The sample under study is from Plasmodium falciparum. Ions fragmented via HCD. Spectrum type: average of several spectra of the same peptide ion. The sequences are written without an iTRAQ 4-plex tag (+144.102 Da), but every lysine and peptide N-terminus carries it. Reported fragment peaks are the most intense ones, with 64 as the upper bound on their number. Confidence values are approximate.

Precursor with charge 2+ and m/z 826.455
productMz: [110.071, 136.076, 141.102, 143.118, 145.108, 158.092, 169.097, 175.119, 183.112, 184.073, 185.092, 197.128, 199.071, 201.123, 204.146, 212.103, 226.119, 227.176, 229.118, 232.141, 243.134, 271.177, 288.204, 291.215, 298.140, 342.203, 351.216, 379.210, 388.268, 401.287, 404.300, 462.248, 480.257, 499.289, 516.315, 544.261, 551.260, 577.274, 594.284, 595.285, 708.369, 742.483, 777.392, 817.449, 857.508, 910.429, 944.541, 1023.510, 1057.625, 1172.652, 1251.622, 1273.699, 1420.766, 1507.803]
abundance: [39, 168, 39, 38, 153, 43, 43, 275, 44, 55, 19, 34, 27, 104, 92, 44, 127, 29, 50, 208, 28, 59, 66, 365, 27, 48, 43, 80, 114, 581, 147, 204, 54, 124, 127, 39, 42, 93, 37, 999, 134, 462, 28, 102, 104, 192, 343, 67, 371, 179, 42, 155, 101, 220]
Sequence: SFTDISDLIDILR (0.99)
Share of listed intensity explained: 78% | Cleavages seen: 12 of 12 | Order not shown by the fragments: none
Peak annotations:
- 595.285: b4
- 401.287: y3
- 742.483: y6
- 1057.625: y9
- 944.541: y8
- 175.119: y1
- 232.141: b1
- 462.248: b3-H2O
- 910.429: b7
- 1172.652: y10
- 1273.699: y11
- 145.108: whole tag
- 708.369: b5
- 516.315: y4
- 499.289: y4-NH3
- 201.123: int(IS)
- 857.508: y7
- 817.449: prec-H2O++
- 1420.766: y12
- 577.274: b4-H2O
- 204.146: a1
- 379.210: b2
- 1023.510: b8
- 288.204: y2
- 271.177: y2-NH3
- 480.257: b3
- 229.118: int(DI)
- 342.203: int(DLI)
- 183.112: int(IS-H2O)
- 351.216: a2
- 158.092: y1-NH3
- 1251.622: b10
- 227.176: int(LI)
- 777.392: b6-H2O